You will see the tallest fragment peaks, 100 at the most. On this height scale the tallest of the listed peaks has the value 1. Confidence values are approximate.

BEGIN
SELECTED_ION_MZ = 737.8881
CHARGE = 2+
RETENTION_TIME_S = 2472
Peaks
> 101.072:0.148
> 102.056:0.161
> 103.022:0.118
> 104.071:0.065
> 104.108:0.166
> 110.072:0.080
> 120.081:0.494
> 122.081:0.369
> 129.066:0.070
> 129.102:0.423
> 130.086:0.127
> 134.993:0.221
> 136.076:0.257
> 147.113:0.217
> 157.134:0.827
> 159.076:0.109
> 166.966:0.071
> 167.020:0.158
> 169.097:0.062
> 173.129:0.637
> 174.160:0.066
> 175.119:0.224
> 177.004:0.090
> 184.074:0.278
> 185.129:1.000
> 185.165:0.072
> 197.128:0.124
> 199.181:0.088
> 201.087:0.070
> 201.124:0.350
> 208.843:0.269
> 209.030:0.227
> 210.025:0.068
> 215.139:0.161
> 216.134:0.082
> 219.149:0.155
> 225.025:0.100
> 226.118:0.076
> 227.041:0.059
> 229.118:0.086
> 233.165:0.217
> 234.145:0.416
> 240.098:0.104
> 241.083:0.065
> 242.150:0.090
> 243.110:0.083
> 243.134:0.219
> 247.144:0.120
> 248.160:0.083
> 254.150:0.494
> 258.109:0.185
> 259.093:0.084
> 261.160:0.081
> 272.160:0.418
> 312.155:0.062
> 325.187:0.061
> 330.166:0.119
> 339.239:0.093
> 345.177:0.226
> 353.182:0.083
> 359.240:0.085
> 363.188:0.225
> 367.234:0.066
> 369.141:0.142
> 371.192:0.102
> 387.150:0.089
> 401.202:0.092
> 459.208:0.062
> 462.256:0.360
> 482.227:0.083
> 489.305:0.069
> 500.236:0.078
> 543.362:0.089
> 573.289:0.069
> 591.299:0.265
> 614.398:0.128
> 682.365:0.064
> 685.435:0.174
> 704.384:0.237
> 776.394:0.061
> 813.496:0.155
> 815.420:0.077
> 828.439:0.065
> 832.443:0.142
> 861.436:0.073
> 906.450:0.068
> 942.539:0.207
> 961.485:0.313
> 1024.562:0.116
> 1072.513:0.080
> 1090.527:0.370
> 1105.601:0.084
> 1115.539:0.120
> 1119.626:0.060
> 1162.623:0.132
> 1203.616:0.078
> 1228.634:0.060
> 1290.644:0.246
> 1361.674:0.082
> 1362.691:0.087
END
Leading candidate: IASLEEQLEVESK, very strong, 99%
Chemical formula: C63H107N15O25; Theoretical neutral mass: 1473.7563 Da; Explained intensity: 47%; Bonds covered: 12 of 12; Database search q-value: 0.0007; Measured neutral mass: 1473.762 Da; Order not shown by the fragments: none
Peak identities:
185.129 b2
157.134 a2
254.150 b3-H2O
129.102 y1-H2O
272.160 b3
234.145 y2
1090.527 y9
462.256 y4
961.485 y8
591.299 y5
1290.644 y11
704.384 y6
345.177 y3-H2O
363.188 y3
147.113 y1
102.056 E immonium
101.072 Q immonium
832.443 y7
369.141 int. EEQ-H2O
130.086 y1-NH3
330.166 int. SLE
371.192 int. EQL
401.202 int. ASLE
387.150 int. EEQ
353.182 int. EQL-H2O
1361.674 y12
216.134 y2-H2O
1072.513 y9-H2O
1203.616 y10
500.236 int. LEEQ
815.420 y7-NH3
573.289 y5-H2O
367.234 b4-H2O
312.155 int. SLE-H2O
459.208 int. SLEE

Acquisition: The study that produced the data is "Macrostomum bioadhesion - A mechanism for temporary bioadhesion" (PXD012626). Sample species: Macrostomum lignano. Sample details: strain: DV1. The protease here was trypsin. Acquired on Q Exactive with HCD.